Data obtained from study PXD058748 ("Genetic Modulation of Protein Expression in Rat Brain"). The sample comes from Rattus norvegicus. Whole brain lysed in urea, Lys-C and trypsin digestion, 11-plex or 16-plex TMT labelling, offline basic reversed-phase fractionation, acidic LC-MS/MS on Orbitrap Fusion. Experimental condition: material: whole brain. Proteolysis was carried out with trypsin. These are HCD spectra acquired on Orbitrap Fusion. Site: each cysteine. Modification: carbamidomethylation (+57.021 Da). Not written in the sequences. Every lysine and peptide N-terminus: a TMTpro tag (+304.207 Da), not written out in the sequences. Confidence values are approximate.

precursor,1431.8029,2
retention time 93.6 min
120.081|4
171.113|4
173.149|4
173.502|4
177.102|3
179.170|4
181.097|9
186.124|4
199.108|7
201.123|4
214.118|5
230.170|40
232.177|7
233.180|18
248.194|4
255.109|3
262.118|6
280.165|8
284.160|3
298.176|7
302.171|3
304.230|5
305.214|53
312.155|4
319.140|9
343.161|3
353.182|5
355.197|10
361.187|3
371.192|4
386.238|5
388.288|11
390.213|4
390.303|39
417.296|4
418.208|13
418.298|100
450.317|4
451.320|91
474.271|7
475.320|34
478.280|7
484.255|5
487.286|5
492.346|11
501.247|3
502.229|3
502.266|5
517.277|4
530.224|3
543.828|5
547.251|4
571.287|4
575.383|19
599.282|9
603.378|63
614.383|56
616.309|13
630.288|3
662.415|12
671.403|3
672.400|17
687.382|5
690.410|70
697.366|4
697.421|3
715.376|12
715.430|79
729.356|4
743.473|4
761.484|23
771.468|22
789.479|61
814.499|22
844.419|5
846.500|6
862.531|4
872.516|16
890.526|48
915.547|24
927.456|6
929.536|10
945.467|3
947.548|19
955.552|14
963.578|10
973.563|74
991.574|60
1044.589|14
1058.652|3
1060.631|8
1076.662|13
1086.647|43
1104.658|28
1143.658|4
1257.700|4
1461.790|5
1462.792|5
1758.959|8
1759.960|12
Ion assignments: y1 +K 451.320, y2 +Y 614.383, y3 +T 715.430, y4 +V 814.499, y5 +T 915.547, y6 +E 1044.589, y7 +V 1143.658, y8 +N 1257.700, y10 +GF 1461.790, y13 +PTV 1758.959, b1 +L 418.298, b2 +G 475.320, b3 +Q 603.378, b4 +S 690.410, b5 +V 789.479, b6 +T 890.526, b7 +T 991.574, b8 +I 1104.658, y3-H2O 697.421, b4-H2O 672.400, b5-H2O 771.468, b6-H2O 872.516, b7-H2O 973.563, b8-H2O 1086.647, a1 390.303, a3 575.383, a4 662.415, a5 761.484, a6 862.531, a7 963.578, a8 1076.662, internal-PT-CO 171.113, internal-PT-H2O 181.097, internal-NV-CO 186.124, internal-PT 199.108, internal-VT 201.123, internal-NV 214.118, internal-FN 262.118, internal-PTV-H2O 280.165, internal-VTT-H2O 284.160, internal-PTV 298.176, internal-VTT 302.171, internal-GFN 319.140, internal-NVE 343.161, internal-PTVG 355.197, internal-FNV 361.187, internal-VGFN 418.208, internal-PTVGF 502.266, internal-PTVGFN 616.309, immonium F 120.081, intact tag 305.214, y10 iso1 1462.792, y13 iso1 1759.960
Rank 1: LGQSVTTIPTVGFNVETVTYK
P(correct): 0.99
Chemical formula: C118[13C]14H214N26[15N]4O39 | Monoisotopic mass: 2861.6036 Da | Precursor mass error: -4.3 ppm | Explained intensity: 80% | Bonds covered: 17 of 20 | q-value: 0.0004 | Source protein: ADP-ribosylation factor 6 (Arf6, P62332) | Residues whose order the peaks leave open: P9-V11, G12-F13